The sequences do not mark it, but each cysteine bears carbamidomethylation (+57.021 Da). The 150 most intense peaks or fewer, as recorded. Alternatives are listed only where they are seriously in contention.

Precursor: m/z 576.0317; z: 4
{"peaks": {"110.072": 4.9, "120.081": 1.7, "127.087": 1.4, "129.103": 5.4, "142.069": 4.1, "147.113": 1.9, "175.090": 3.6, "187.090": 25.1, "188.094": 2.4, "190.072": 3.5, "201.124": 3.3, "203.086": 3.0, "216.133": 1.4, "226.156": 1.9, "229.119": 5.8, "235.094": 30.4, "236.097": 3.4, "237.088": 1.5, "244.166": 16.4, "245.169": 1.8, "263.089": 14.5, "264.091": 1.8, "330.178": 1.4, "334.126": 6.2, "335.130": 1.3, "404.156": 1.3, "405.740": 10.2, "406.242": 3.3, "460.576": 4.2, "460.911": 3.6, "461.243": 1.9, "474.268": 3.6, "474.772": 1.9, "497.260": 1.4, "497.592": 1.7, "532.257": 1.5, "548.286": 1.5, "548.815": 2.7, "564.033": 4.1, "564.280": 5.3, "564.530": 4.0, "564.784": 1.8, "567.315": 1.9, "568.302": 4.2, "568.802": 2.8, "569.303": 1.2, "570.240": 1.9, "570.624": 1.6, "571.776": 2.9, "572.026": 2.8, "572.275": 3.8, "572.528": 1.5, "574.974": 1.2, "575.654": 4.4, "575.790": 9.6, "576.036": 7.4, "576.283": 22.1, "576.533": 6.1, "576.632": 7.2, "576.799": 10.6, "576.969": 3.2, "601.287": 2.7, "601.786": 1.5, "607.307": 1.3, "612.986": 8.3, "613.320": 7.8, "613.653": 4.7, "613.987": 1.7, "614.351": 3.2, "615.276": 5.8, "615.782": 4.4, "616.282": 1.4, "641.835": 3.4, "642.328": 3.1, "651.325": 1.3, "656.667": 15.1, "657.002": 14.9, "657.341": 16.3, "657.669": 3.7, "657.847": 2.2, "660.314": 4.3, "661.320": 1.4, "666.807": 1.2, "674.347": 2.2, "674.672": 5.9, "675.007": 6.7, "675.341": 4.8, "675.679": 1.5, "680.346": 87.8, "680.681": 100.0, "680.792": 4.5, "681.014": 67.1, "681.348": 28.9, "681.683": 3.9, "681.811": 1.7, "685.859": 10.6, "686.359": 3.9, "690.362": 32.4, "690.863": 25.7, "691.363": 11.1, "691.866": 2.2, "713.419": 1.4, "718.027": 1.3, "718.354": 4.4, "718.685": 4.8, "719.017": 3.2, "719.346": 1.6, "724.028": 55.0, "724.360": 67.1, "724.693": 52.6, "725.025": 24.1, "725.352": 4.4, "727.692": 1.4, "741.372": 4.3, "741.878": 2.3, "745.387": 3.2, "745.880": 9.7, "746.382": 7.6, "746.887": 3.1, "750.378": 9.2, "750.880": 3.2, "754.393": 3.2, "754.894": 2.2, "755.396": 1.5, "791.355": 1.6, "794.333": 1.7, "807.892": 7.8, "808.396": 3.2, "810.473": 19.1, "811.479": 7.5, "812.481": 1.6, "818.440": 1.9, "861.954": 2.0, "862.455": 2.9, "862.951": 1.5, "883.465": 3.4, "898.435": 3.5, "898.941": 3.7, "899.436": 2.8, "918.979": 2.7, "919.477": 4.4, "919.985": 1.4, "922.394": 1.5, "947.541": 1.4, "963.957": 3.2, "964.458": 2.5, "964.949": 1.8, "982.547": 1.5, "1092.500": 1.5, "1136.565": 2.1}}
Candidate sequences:
1) MMAMNSKQPFGMHPVLQEPK, 99%
Modifications: none
Molecular formula: C100H161N27O27S4
Calculated mass: 2300.0938 Da
Matched intensity: 74%
Neutral mass: 2300.098 Da
Stretches of unproven order: G11-M12, L16-E18
Peak identities:
110.072,imm(H)
120.081,imm(F)
129.103,y1-H2O
147.113,y1
175.090,int. MA-CO
203.086,int. MA
216.133,int. SK
226.156,y2-H2O
235.094,a2
236.097,a2 M+1
244.166,y2
245.169,y2 M+1
263.089,b2
264.091,b2 M+1
330.178,int. NSK
334.126,b3
335.130,b3 M+1
405.740,y7++
406.242,y7++ M+1
460.576,y12+++
460.911,y12+++ M+1
461.243,y12+++ M+2
474.268,y8++
474.772,y8++ M+1
567.315,int. PVLQE
568.302,y10++
568.802,y10++ M+1
569.303,y10++ M+2
571.776,p-NH3++++
572.026,p-NH3++++ M+1
572.275,p-NH3++++ M+2
572.528,p-NH3++++ M+3
612.986,y16+++
613.320,y16+++ M+1
613.653,y16+++ M+2
613.987,y16+++ M+3
614.351,y5
641.835,y11++
656.667,y17+++
657.002,y17+++ M+1
657.341,y17+++ M+2
657.669,y17+++ M+3
680.346,y18+++
680.681,y18+++ M+1
681.014,y18+++ M+2
681.348,y18+++ M+3
690.362,y12++
690.863,y12++ M+1
691.363,y12++ M+2
691.866,y12++ M+3
713.419,y6
724.028,y19+++
724.360,y19+++ M+1
724.693,y19+++ M+2
725.025,y19+++ M+3
745.387,y13-H2O++
745.880,y13-NH3++
746.382,y13-NH3++ M+1
746.887,y13-NH3++ M+2
754.393,y13++
754.894,y13++ M+1
755.396,y13++ M+2
794.333,b7
810.473,y7
811.479,y7 M+1
812.481,y7 M+2
818.440,y14++
861.954,y15++
862.455,y15++ M+1
862.951,y15++ M+2
918.979,y16++
919.477,y16++ M+1
919.985,y16++ M+2
922.394,b8
947.541,y8

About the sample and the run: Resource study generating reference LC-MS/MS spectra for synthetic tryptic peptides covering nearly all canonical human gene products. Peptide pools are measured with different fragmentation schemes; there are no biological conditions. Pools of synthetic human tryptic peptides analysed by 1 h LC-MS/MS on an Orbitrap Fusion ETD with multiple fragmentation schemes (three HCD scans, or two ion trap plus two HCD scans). Experimental condition: run type: standard. How were the ions fragmented? By HCD. Source: synthetic peptides.